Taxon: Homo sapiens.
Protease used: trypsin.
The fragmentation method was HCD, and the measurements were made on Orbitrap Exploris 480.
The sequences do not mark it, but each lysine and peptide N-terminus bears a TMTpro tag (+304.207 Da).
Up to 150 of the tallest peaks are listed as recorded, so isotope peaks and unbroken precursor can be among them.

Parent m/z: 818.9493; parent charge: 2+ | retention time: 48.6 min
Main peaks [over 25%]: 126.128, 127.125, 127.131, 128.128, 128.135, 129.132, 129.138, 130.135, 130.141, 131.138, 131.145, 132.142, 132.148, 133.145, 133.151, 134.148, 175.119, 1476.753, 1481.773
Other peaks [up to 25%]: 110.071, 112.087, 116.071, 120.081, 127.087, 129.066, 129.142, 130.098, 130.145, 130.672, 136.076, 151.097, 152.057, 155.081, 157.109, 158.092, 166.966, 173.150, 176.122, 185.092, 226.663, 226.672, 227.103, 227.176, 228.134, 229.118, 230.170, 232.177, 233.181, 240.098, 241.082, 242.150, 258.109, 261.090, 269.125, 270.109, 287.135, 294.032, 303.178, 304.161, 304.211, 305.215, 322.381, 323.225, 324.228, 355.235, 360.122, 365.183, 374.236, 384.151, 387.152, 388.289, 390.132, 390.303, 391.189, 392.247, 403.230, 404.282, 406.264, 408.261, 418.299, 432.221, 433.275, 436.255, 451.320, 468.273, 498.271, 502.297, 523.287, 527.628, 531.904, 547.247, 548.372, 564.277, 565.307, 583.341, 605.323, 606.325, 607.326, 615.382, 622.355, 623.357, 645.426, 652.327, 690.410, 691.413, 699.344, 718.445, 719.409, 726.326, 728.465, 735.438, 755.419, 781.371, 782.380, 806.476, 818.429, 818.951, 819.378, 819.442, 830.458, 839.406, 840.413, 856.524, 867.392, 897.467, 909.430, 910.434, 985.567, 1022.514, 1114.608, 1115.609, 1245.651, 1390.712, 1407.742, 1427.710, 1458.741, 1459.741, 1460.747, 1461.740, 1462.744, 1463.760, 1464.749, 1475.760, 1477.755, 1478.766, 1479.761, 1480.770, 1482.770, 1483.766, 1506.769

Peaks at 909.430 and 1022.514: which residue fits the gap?
The separation is 113.084, consistent with leucine or isoleucine (L/I) at residue mass 113.084.

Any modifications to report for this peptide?
No.

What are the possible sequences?
SMEEQLLVVER, probability 99%

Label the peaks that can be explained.
imm R-NH3: 112.09
reporter ion: 126.13
reporter ion: 127.13
reporter ion: 127.13
reporter ion: 128.13
reporter ion: 128.14
reporter ion: 129.13
reporter ion: 129.14
reporter ion: 129.14
reporter ion: 130.14
reporter ion: 130.14
reporter ion: 130.15
reporter ion: 131.14
reporter ion: 131.15
reporter ion: 132.14
reporter ion: 132.15
reporter ion: 133.15
reporter ion: 133.15
reporter ion: 134.15
y1-H2O+: 157.11
y1-NH3+: 158.09
y1+: 175.12
y1+ isotope: 176.12
y2-NH3+: 287.14
y2+: 304.16
cleaved tag: 305.22
internal QLL: 355.24
internal EEQ: 387.15
internal MEE: 390.13
b1+: 392.25
y3+: 403.23
y4+: 502.30
b2+: 523.29
y5+: 615.38
b3+: 652.33
y6+: 728.47
b4+: 781.37
b4+ isotope: 782.38
precursor++: 818.95
y7+: 856.52
b5+: 909.43
b5+ isotope: 910.43
y8+: 985.57
b6+: 1022.51
y9+: 1114.61
y9+ isotope: 1115.61
y10+: 1245.65